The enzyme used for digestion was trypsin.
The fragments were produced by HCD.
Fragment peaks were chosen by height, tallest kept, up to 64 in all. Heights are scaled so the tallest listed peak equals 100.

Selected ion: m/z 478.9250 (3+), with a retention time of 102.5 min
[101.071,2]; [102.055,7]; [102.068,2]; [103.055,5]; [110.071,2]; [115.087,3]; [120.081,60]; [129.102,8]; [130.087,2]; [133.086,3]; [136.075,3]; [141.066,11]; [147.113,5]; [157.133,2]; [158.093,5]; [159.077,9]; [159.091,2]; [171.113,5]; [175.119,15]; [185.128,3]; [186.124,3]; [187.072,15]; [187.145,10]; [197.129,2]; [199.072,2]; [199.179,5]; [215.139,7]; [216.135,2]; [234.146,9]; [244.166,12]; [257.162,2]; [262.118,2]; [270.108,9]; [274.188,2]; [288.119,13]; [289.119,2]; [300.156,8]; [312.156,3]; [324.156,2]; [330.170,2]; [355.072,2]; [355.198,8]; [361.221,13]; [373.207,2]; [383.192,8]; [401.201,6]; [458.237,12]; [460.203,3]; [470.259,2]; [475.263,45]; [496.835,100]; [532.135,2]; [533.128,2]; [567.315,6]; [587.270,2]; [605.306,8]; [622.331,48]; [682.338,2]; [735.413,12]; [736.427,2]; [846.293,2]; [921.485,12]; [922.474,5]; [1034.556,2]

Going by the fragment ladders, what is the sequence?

A precursor at m/z 478.9250 with charge 3+ means a neutral mass of 1433.753 Da.

The y ions, taken from the C-terminus, build up from water plus a proton (19.018):
y1 175.119: +156.101 = R
y2 274.188: +99.069 = V
y3 361.221: +87.033 = S
y4 475.263: +114.042 = N
y5 622.331: +147.068 = F
y6 735.413: +113.082 = L/I
y(n) 921.485: +186.072 = a gap (could be W, or A + D, or E + G, in either order)
y(n) 1034.556: +113.071 = L/I
Subtracting the last y ion from MH+: 400.20 = a stretch of undetermined residues

b series | from N-terminus | start H+ (1.007):
b(n) 187.072: +186.065 = a gap (could be W, or A + D, or E + G, in either order)
b(n) 288.119: +101.047 = T
b(n) 401.201: +113.082 = L/I

Putting the steps together: [gap 186.065]TLL[gap 186.072]LFNSVR. This is not a full sequence. L stands for leucine or isoleucine, which have the same mass.

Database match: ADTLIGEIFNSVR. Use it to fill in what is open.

- AD: calculated 186.064, observed 186.065
- GE: calculated 186.064, observed 186.072
Its calculated mass is 1433.751 Da, and the precursor gives 1433.753.

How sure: confident
Ions assigned: 120.08 = imm. F, 622.33 = y5, 475.26 = y4, 187.07 = b2, 175.12 = y1, 361.22 = y3, 288.12 = b3, 921.49 = y8, 735.41 = y6, 458.24 = y4-NH3, 187.15 = int(TL-CO), 159.08 = a2, 270.11 = b3-H2O, 605.31 = y5-NH3, 383.19 = b4-H2O, 300.16 = int(IGE), 102.06 = imm. E, 215.14 = int(TL), 401.20 = b4, 171.11 = int(IG), 158.09 = y1-NH3, 274.19 = y2, 262.12 = int(FN), 197.13 = int(TL-H2O), 1034.56 = y9, 682.34 = b7-H2O, 373.21 = a4, 257.16 = y2-NH3